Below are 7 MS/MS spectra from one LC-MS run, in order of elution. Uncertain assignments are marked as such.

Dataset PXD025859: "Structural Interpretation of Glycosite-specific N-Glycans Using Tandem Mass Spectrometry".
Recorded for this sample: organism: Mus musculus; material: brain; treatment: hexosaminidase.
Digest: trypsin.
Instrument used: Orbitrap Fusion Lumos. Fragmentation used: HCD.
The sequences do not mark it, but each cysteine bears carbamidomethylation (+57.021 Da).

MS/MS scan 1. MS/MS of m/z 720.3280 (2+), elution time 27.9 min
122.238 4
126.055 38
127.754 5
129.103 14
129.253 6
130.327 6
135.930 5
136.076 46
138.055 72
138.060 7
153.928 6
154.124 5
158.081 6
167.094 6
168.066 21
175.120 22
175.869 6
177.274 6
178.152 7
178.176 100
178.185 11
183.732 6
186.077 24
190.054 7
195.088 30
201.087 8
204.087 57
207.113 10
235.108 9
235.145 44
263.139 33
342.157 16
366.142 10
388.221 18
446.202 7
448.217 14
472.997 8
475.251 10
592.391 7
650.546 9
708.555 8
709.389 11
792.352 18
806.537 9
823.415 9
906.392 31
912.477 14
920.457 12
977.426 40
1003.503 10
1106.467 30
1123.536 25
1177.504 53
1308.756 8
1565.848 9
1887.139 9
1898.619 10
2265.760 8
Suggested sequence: VYAEANSQESADR
ID confidence: 0.99
Competing matches: none found
Theoretical neutral mass: 1438.6325 Da | Explained intensity: 32% | Bond coverage: 7 of 12 | Measured neutral mass: 1438.641 Da | Stretches of unproven order: V1-Y2, S7-E9, S10-D12
Annotation: 175.120 y1, 448.217 y4, 792.352 y7, 906.392 y8, 977.426 y9, 1106.467 y10, 1177.504 y11, 263.139 b2, 235.145 a2, 136.076 imm. Y

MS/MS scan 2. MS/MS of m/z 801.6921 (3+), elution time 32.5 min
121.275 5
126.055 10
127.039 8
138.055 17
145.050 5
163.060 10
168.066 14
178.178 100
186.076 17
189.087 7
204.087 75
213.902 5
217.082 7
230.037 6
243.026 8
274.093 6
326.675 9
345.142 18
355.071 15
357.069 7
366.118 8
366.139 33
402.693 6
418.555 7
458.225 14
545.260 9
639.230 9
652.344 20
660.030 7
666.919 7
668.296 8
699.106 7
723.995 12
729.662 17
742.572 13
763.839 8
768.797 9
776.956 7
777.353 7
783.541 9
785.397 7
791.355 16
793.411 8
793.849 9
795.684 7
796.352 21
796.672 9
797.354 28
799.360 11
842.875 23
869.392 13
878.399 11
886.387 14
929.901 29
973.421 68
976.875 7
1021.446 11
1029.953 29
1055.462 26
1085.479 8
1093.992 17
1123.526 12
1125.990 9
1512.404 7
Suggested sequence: SEQLSSSSDGSLESCQSVNHHK
ID confidence: 0.90
Competing matches: none found
Theoretical neutral mass: 2402.0404 Da | Explained intensity: 30% | Bond coverage: 7 of 21 | Measured neutral mass: 2402.054 Da | Stretches of unproven order: S1-E2, D9-K22
Annotation: 799.360 y14(2+), 842.875 y15(2+), 886.387 y16(2+), 929.901 y17(2+), 973.421 y18(2+), 1029.953 y19(2+), 1093.992 y20(2+), 729.662 y20(3+), 217.082 b2, 345.142 b3, 458.225 b4, 545.260 b5, 1021.446 y19-NH3(2+), 1085.479 y20-NH3(2+), 189.087 a2, 795.684 precursor-H2O(3+)

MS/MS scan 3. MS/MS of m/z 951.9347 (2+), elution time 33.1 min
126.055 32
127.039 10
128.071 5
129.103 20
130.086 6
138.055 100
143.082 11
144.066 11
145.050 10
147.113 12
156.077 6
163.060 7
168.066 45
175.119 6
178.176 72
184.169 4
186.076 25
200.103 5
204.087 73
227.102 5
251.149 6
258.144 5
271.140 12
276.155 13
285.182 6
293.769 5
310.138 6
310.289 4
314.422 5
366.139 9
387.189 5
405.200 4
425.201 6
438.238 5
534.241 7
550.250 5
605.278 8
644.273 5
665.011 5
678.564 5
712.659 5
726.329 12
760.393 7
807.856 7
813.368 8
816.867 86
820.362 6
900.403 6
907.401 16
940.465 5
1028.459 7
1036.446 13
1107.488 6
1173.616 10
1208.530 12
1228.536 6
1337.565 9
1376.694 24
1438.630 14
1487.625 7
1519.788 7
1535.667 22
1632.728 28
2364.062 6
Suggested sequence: AAQPPTETAESSQAEEEK
ID confidence: 0.99
Competing matches: none found
Theoretical neutral mass: 1901.8490 Da | Explained intensity: 36% | Bond coverage: 15 of 17 | Measured neutral mass: 1901.855 Da | Stretches of unproven order: S12-Q13
Annotation: 147.113 y1, 276.155 y2, 405.200 y3, 534.241 y4, 605.278 y5, 820.362 y7, 907.401 y8, 1036.446 y9, 1107.488 y10, 1208.530 y11, 1337.565 y12, 1438.630 y13, 1535.667 y14, 1632.728 y15, 816.867 y15(2+), 143.082 b2, 271.140 b3, 129.103 y1-H2O, 130.086 y1-NH3, 258.144 y2-H2O, 387.189 y3-H2O, 807.856 y15-H2O(2+), 425.201 internal PPTE

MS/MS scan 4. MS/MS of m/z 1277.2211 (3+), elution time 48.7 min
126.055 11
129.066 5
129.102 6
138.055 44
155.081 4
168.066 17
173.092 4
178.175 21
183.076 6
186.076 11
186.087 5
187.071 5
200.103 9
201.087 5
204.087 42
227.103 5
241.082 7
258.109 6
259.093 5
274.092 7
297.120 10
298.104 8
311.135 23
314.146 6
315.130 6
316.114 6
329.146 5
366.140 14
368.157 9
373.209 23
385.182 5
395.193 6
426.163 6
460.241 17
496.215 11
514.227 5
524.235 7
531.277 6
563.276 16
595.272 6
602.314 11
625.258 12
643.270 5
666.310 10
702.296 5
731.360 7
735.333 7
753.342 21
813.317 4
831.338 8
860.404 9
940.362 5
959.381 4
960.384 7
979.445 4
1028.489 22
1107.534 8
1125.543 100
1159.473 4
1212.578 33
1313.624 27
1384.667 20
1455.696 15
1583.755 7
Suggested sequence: EAQGQEGEEAEEGEEKEEEEGAAATSPPAEEAASPEK
ID confidence: 0.90
Competing matches: none found
Theoretical neutral mass: 3828.6093 Da | Explained intensity: 67% | Bond coverage: 17 of 36 | Measured neutral mass: 3828.641 Da | Stretches of unproven order: E1-A2, G4-Q5, G7-E20, G21-A22, P28-A29, P35-K37
Annotation: 373.209 y3, 460.241 y4, 531.277 y5, 602.314 y6, 731.360 y7, 860.404 y8, 1028.489 y10, 1125.543 y11, 563.276 y11(2+), 1212.578 y12, 1313.624 y13, 1384.667 y14, 1455.696 y15, 1583.755 y17, 201.087 b2, 329.146 b3, 514.227 b5, 643.270 b6, 129.102 y1-H2O, 1107.534 y11-H2O, 183.076 b2-H2O, 311.135 b3-H2O, 368.157 b4-H2O, 496.215 b5-H2O, 625.258 b6-H2O, 940.362 b9-H2O, 173.092 a2, 129.066 internal GA, 186.087 internal QG, 187.071 internal EG, 200.103 internal AQ, 227.103 internal PE, 241.082 internal EE-H2O, 258.109 internal QE, 259.093 internal EE, 297.120 internal GQE-H2O, 298.104 internal EGE-H2O, 314.146 internal QGQ, 315.130 internal GQE, 316.114 internal EGE, 385.182 internal AQGQ, 395.193 internal PPAE, 524.235 internal PPAEE, 595.272 internal PPAEEA

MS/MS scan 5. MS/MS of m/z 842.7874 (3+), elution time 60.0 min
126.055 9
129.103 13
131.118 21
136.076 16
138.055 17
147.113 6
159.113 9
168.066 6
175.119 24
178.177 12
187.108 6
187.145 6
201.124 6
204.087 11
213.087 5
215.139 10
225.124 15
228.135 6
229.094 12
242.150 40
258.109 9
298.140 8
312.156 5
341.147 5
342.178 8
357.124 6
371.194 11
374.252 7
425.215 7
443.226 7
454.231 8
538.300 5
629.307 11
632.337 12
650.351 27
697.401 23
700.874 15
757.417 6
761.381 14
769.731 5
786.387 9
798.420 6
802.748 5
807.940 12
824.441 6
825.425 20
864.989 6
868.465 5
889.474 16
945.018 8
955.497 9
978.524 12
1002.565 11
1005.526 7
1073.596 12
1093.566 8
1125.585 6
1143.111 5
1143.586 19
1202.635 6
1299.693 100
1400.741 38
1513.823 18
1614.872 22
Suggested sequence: LQDASLSAQVITELRTLEAENPK
ID confidence: 0.40
Competing matches: LDQASLSAQVITELRTLEAENPK (0.35)
These differ by one swap of neighbours.
Measured neutral mass: 2525.340 Da
Annotation, taking the likeliest candidate: 147.113 y1, 1299.693 y11, 650.351 y11(2+), 1400.741 y12, 700.874 y12(2+), 1513.823 y13, 757.417 y13(2+), 1143.111 y21(2+), 242.150 b2, 129.103 y1-H2O, 225.124 b2-NH3, 341.147 internal ENP

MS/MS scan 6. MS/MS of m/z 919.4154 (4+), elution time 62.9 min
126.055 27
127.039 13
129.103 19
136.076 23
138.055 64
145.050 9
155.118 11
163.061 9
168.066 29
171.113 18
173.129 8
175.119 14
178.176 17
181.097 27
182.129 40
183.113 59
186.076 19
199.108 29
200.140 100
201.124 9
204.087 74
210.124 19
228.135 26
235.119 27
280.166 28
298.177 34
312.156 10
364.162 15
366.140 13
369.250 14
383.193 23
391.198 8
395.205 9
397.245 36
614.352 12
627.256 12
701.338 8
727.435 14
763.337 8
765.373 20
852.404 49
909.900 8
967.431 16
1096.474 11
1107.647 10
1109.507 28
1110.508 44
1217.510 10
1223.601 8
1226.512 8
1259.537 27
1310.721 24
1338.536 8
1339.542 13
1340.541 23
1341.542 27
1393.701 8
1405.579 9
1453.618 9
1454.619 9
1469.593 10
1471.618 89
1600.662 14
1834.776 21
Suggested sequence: QVPTVVIECDDNKENVPHEPDYEDSPCLYGR
ID confidence: 0.90
Competing matches: none found
Theoretical neutral mass: 3673.6301 Da | Explained intensity: 42% | Bond coverage: 12 of 30 | Measured neutral mass: 3673.632 Da | Stretches of unproven order: Q1-V2, P3-I7, E8-V16, P17-H18, P20-D21, P26-L28, Y29-G30
Annotation: 175.119 y1, 395.205 y3, 765.373 y6, 383.193 y6(2+), 852.404 y7, 967.431 y8, 1096.474 y9, 1259.537 y10, 1471.618 y12, 1600.662 y13, 1834.776 y15, 1469.593 y24(2+), 228.135 b2, 1453.618 y12-H2O, 210.124 b2-H2O, 200.140 a2, 280.166 internal VPT-H2O, 298.177 internal VPT, 364.162 internal PHE, 397.245 internal VPTV, 136.076 imm. Y, 1454.619 y12-H2O M+1

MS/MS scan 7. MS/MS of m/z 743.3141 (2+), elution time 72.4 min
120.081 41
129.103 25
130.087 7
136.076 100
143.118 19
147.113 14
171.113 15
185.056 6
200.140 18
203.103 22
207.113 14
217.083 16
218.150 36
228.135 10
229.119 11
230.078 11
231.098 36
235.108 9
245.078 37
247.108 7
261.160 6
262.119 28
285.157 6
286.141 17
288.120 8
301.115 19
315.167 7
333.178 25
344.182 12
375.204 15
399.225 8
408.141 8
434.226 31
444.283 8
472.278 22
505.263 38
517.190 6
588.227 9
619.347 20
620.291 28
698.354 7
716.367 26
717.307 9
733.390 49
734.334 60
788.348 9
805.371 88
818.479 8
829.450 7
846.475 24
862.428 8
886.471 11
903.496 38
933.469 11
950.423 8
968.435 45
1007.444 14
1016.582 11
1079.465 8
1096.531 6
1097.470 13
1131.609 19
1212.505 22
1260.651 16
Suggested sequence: FSDEGGYTCFFR
ID confidence: 0.90
Competing matches: none found
Theoretical neutral mass: 1484.6031 Da | Explained intensity: 14% | Bond coverage: 3 of 11 | Measured neutral mass: 1484.614 Da | Stretches of unproven order: F1-S2, D3-E4, G6-R12
Annotation: 950.423 y7, 1007.444 y8, 235.108 b2, 207.113 a2, 120.081 imm. F, 136.076 imm. Y
Probable second peptide in the scan: KTEIFNIGLDEYANDATDAK/3 at m/z 743.36, with 147.113 y1, 218.150 y2, 333.178 y3, 434.226 y4, 472.278 b4, 505.263 y5, 619.347 b5, 620.291 y6, 733.390 b6, 734.334 y7, 805.371 y8, 846.475 b7, 903.496 b8, 968.435 y9, 1016.582 b9, 1097.470 y10, 1131.609 b10, 1212.505 y11, 1260.651 b11